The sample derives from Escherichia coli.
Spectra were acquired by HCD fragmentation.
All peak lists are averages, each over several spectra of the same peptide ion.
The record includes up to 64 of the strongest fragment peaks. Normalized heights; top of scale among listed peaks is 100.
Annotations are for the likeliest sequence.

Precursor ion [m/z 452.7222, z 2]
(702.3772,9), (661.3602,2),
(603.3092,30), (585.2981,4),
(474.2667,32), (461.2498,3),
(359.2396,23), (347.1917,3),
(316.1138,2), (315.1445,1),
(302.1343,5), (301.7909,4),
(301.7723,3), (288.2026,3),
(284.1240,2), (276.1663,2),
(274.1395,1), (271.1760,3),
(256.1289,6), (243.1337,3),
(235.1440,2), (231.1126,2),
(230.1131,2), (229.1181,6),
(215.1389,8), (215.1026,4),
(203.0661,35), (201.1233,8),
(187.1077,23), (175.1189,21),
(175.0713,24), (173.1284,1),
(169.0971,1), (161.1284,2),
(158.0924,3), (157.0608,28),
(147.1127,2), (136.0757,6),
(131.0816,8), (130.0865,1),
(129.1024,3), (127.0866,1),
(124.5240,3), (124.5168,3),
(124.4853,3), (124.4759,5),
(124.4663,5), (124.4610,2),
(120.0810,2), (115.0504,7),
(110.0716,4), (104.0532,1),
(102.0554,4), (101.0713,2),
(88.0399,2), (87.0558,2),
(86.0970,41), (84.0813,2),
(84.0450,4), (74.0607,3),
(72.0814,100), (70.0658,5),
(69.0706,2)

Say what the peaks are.
175.1189 is y1 +R, 288.2026 is y2 +I, 359.2396 is y3 +A, 474.2667 is y4 +D, 603.3092 is y5 +E, 702.3772 is y6 +V, 203.0661 is b2 +SD, 302.1343 is b3 +V, 158.0924 is y1-NH3, 271.1760 is y2-NH3, 585.2981 is y5-H2O, 284.1240 is b3-H2O, 175.0713 is a2, 274.1395 is a3, 187.1077 is int(DV-CO), 201.1233 is int(VE-CO), 215.1026 is int(DV), 229.1181 is int(VE), 316.1138 is int(EDA), 72.0814 is imm. V, 84.0450 is imm. E-H2O, 86.0970 is imm. L/I, 88.0399 is imm. D, 102.0554 is imm. E

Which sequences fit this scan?
1. SDVEDAIR [0.99]

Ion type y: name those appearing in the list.
y1, y2, y3, y4, y5 and y6.

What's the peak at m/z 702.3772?
For m/z 702.3772, the assignment is y6: the last 6 residues (VEDAIR), charge 1+.

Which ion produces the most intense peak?
The annotation at m/z 72.0814 is imm. V, which stands for the immonium ion of valine.